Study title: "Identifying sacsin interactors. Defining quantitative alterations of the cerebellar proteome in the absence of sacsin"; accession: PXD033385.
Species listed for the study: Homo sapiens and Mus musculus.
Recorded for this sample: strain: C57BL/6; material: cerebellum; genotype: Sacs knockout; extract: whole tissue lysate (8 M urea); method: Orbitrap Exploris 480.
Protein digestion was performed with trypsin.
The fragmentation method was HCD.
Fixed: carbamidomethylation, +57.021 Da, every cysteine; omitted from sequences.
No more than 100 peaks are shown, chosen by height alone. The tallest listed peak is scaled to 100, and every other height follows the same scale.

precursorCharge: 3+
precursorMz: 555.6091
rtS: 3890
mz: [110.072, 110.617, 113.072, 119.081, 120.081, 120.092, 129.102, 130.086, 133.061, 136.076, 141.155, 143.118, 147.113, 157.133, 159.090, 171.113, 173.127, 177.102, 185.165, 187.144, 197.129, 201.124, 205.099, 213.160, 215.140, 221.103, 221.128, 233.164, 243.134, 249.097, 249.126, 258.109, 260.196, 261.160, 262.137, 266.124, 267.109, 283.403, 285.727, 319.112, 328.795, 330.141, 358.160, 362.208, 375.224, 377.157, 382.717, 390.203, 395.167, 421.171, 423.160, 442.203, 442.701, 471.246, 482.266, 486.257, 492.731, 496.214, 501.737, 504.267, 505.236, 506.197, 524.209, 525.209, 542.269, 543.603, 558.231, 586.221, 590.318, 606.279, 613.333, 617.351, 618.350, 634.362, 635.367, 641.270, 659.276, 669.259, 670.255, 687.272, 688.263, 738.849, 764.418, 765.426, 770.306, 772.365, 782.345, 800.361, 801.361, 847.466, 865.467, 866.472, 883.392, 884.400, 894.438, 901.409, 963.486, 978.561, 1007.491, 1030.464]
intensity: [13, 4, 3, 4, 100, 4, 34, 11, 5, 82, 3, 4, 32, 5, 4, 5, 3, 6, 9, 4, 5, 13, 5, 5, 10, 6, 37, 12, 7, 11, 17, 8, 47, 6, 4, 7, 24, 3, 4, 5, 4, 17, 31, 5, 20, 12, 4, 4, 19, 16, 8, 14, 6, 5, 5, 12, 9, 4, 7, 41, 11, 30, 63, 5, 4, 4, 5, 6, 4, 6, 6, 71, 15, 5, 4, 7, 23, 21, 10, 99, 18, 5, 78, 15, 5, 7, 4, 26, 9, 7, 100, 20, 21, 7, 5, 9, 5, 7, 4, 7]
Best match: EHQEYITFLEDLK
Confidence: 99%
Modified residues: none | Molecular formula: C76H113N17O25 | Error: -2.3 ppm | Explained intensity: 80% | Bond coverage: 11 of 12 | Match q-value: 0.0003 | Neutral mass: 1663.805 Da | Termini: one end was not made by the enzyme | Stretches of unproven order: E1-H2
Explained peaks: 110.07 is imm H; 120.08 is imm F; 129.10 is y1-H2O; 130.09 is y1-NH3; 136.08 is imm Y; 147.11 is y1; 187.14 is int IT-CO; 197.13 is int IT-H2O; 215.14 is int IT; 233.16 is int FL-CO; 243.13 is int LE; 249.10 is b2-H2O; 258.11 is int QE; 260.20 is y2; 261.16 is int FL; 266.12 is int HQ; 267.11 is b2; 358.16 is int LED; 362.21 is int ITF; 375.22 is y3; 377.16 is b3-H2O; 382.72 is y6²⁺; 390.20 is int FLE; 395.17 is b3; 421.17 is int QEY; 442.20 is b7-H2O²⁺; 442.70 is b7-H2O²⁺ 13C; 471.25 is int LEDL; 486.26 is y4-H2O; 496.21 is a4; 504.27 is y4; 506.20 is b4-H2O; 524.21 is b4; 525.21 is b4 13C; 558.23 is int HQEY; 617.35 is y5; 618.35 is y5 13C; 659.28 is a5; 669.26 is b5-H2O; 687.27 is b5; 764.42 is y6; 765.43 is y6 13C; 772.37 is a6; 782.35 is b6-H2O; 800.36 is b6; 801.36 is b6 13C; 847.47 is y7-H2O; 865.47 is y7; 866.47 is y7 13C; 883.39 is b7-H2O; 884.40 is b7-H2O 13C; 901.41 is b7; 978.56 is y8; 1030.46 is b8-H2O